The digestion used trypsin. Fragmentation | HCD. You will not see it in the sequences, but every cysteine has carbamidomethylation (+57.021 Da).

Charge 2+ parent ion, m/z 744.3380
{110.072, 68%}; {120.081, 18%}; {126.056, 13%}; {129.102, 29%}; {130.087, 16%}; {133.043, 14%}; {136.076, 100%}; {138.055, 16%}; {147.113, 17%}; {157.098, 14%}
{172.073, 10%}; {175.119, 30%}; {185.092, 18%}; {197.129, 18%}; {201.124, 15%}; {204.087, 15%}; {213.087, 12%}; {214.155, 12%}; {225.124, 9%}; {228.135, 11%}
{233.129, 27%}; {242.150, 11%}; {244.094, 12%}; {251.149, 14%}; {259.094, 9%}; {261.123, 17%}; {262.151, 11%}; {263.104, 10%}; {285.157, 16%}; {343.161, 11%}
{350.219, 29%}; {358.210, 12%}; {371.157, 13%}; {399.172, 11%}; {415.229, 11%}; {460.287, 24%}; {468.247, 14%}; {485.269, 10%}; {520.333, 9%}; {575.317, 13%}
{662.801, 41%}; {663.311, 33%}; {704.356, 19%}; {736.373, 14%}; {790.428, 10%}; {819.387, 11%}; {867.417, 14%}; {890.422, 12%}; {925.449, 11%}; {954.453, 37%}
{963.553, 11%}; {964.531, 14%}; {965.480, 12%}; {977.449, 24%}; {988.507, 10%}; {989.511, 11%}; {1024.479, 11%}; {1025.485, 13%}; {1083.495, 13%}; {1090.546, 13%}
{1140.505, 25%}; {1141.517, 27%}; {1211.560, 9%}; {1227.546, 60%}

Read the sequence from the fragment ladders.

The neutral mass of the precursor (m/z 744.3380, 2+) is 1486.661 Da.

Stepping through the y ions from the C-terminus, beginning from water plus a proton (19.018):
y1 175.119: +156.101 = R
y2 262.151: +87.032 = S
y4 460.287: +198.136 = possibly V + V
y5 575.317: +115.030 = D
y6 704.356: +129.039 = E
y7 867.417: +163.061 = Y
y8 954.453: +87.036 = S
y9 1083.495: +129.042 = E
y10 1140.505: +57.010 = G
y11 1227.546: +87.041 = S
Step from the last y ion to MH+: 260.12 = possibly L/I + M(+15.99), or P + Y (order not shown)

What the steps support is <260.12>SGESYED<198.136>SR; they leave the rest open.

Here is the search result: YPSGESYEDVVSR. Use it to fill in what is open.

YP weighs 260.116, for the gap of 260.12.
VV weighs 198.137, for the gap of 198.136.
Total: 1486.658 Da calculated, 1486.661 Da from the precursor.

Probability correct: 99%
Fragment assignments:
175.119: y1
262.151: y2
460.287: y4
575.317: y5
704.356: y6
867.417: y7
954.453: y8
1083.495: y9
1140.505: y10
1227.546: y11
662.801: y12(2+)
261.123: b2
233.129: a2
371.157: int PSGE
136.076: imm Y
1141.517: y10 13C